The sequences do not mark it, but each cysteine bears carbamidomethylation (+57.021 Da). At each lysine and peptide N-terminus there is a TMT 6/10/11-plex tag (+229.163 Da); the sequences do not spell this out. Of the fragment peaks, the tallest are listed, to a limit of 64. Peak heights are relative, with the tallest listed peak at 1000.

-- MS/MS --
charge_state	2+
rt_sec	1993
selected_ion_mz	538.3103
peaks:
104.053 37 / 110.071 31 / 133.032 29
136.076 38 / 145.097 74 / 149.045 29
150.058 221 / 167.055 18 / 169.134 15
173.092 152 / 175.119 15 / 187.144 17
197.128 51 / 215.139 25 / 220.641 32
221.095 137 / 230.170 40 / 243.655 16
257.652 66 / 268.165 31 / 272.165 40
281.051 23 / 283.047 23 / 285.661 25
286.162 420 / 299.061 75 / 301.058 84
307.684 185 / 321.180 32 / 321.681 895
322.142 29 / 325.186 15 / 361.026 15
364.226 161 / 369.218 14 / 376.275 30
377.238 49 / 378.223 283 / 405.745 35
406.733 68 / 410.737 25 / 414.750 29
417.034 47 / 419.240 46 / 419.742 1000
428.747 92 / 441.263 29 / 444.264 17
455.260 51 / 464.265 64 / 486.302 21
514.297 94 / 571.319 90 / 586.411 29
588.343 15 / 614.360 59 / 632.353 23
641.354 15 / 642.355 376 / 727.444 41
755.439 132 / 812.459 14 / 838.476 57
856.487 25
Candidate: VDVMLGGR
ID confidence: 80%
Precursor neutral mass: 1074.606 Da
Fragment matches:
104.053  immonium M
175.119  y1
230.170  cleaved tag
444.264  b2
632.353  y6

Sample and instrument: The sample was taken from Oceanidesulfovibrio marinus. Experimental condition: run type: fraction series; strain: CS1; material: cells. Protease for the digest: trypsin. Acquisition: HCD on Q Exactive Plus.